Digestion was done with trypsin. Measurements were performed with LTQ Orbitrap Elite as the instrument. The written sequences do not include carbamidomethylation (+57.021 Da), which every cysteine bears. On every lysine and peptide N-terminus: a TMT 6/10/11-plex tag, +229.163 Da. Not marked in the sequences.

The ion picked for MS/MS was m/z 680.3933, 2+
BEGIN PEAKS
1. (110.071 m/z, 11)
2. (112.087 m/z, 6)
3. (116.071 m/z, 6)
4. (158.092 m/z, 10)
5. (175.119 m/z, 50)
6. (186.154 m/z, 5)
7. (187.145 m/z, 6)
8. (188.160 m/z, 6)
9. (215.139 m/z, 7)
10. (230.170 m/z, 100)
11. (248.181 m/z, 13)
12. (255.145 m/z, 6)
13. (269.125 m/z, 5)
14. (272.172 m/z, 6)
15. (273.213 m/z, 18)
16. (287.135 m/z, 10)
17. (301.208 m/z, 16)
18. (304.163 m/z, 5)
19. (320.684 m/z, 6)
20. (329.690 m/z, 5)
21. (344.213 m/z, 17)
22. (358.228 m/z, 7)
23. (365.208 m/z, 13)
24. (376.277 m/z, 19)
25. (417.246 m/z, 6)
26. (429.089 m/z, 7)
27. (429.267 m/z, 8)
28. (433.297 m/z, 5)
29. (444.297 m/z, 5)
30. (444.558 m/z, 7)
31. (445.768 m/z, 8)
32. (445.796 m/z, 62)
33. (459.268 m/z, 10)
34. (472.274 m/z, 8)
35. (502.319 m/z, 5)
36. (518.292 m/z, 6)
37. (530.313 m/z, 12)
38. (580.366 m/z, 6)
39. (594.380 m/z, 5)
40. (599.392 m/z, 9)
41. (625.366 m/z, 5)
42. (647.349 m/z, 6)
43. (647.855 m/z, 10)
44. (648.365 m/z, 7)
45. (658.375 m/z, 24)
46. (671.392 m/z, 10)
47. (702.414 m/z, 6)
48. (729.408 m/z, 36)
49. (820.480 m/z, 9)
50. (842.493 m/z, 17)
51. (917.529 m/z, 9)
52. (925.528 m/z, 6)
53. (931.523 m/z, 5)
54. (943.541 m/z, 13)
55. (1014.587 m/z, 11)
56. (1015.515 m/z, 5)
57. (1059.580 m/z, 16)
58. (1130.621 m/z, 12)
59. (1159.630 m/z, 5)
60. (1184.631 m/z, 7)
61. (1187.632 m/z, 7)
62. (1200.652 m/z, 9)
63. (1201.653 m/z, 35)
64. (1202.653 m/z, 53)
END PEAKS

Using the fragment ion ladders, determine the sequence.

The precursor appears at m/z 680.3933 with charge 2+; its neutral mass is 1358.772 Da.

y series, C-terminal end first, starting from the mass of water plus a proton (19.018):
y1 175.119: +156.101 = R
y2 304.163: +129.044 = E
y3 417.246: +113.083 = L/I
y4 518.292: +101.046 = T
y6 702.414: +184.122 = a mass that would fit A + L/I
y8 931.523: +229.109 = a mass that would fit Q + T
y? 1059.580: +128.057 = a mass that would fit Q, or A + G
The whole peptide (MH+) lies 300.20 above the last y ion, matching A with the terminal +229.16

b series, N-terminal residue first, counted from a proton (1.007):
b1 301.208: +300.201 = A with the terminal +229.16
b2 358.228: +57.020 = G
b3 429.267: +71.039 = A
b4 530.313: +101.046 = T
b5 658.375: +128.062 = Q
b6 729.408: +71.033 = A
b7 842.493: +113.085 = L/I
b8 943.541: +101.048 = T
Beyond the last b ion, up to the whole peptide (MH+, less water): 398.23 = a stretch of undetermined residues

Match = AGATQALTLER, mass (calc.) = 1358.772 Da. These steps cannot tell L from I.

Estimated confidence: very strong, 99%
Ions assigned: [(175.12, "y1"), (304.16, "y2"), (417.25, "y3"), (518.29, "y4"), (702.41, "y6"), (931.52, "y8"), (1059.58, "y10"), (301.21, "b1"), (358.23, "b2"), (429.27, "b3"), (530.31, "b4"), (658.38, "b5"), (729.41, "b6"), (842.49, "b7"), (943.54, "b8"), (158.09, "y1-NH3"), (287.14, "y2-NH3"), (925.53, "b8-H2O"), (273.21, "a1"), (502.32, "a4"), (671.39, "precursor-H2O²⁺"), (112.09, "immonium R-NH3"), (230.17, "cleaved tag")]